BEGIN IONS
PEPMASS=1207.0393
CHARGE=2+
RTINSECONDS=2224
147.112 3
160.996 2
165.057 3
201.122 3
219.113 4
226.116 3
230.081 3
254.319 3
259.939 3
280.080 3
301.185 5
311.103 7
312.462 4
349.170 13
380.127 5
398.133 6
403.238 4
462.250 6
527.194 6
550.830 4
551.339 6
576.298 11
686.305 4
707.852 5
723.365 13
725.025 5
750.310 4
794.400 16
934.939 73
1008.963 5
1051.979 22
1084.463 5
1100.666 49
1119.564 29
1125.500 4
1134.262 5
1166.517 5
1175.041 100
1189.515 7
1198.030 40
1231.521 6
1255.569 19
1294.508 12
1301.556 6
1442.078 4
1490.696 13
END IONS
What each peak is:
| m/z | ion |
|---|---|
| 1175.041 | precursor-CH4SO²⁺ |
| 934.939 | y17²⁺ |
| 1198.030 | precursor-H2O²⁺ |
| 1119.564 | y10 |
| 1051.979 | y19²⁺ |
| 794.400 | y7 |
| 349.170 | y3 |
| 1490.696 | y13 |
| 723.365 | y6 |
| 1294.508 | b11 |
| 576.298 | y5 |
| 311.103 | b2 |
| 398.133 | b3 |
| 527.194 | b4-H2O |
| 462.250 | y4 |
| 380.127 | b3-H2O |
| 1125.500 | y20²⁺ |
| 219.113 | internal AF |
| 201.122 | internal IS |
| 147.112 | y1 |
Match: YM[+15.9949]SFPGSHNQEPEVAFNISDK
Confidence in the match: 99%
Other candidates: n/a
PTMs: oxidation on M2
Intensity explained: 69%
Cleavages seen: 12 of 20
Observed mass: 2412.064 Da
Order taken from the database: P5-H8, N9-E11, P12-V14, S19-D20

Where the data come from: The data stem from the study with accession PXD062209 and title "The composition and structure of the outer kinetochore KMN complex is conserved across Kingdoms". Origin (species): Arabidopsis thaliana. Recorded for this sample: material: cell suspension culture; extract: GSrhino affinity purification, on-bead digest. The protease used was trypsin. Instrument | Q Exactive.